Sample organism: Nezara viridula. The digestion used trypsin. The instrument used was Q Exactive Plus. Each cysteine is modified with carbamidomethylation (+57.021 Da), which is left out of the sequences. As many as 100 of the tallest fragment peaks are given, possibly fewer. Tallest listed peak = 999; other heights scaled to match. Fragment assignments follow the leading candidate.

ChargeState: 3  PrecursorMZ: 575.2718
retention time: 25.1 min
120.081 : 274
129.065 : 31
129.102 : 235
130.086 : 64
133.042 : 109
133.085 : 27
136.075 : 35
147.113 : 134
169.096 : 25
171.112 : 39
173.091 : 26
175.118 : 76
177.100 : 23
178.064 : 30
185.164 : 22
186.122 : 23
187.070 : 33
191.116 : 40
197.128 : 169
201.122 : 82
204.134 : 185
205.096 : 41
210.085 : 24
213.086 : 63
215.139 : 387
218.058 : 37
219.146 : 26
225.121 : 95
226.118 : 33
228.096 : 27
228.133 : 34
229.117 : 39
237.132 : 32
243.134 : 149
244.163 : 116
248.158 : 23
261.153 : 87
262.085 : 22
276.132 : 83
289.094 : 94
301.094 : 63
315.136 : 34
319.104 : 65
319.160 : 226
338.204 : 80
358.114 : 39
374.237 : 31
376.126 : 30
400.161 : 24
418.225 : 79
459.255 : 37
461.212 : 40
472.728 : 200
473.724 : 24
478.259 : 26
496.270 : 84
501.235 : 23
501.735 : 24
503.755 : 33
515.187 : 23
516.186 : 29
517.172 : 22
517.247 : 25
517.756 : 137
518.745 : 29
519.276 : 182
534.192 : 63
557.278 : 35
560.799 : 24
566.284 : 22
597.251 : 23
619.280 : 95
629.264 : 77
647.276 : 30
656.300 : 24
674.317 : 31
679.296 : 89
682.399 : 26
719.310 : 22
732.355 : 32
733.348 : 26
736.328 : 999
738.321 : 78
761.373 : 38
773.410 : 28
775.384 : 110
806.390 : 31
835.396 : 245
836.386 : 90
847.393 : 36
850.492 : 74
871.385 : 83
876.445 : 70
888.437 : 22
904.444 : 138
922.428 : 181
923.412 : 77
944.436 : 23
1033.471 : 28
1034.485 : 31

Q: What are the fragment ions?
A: y1-H2O at 129.102, y1-NH3 at 130.086, immonium C(cam) at 133.042, y1 at 147.113, internal LG at 171.112, y2-H2O at 186.122, internal TV at 201.122, y2 at 204.134, a2 at 215.139, internal GC at 218.058, b2-H2O at 225.121, b2 at 243.134, internal TC at 262.085, internal CQ at 289.094, internal GTC-H2O at 301.094, internal GTC at 319.104, y3 at 319.160, b3-H2O at 338.204, internal CQS-H2O at 358.114, internal CQS at 376.126, y4 at 418.225, b5-H2O at 496.270, y5 at 519.276, y11-NH3++ at 597.251, y12-H2O++ at 647.276, b6 at 674.317, y7 at 736.328, y8 at 835.396, y9 at 922.428

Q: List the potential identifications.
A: EILGTCQSVGCTVDGK
ID confidence: 99%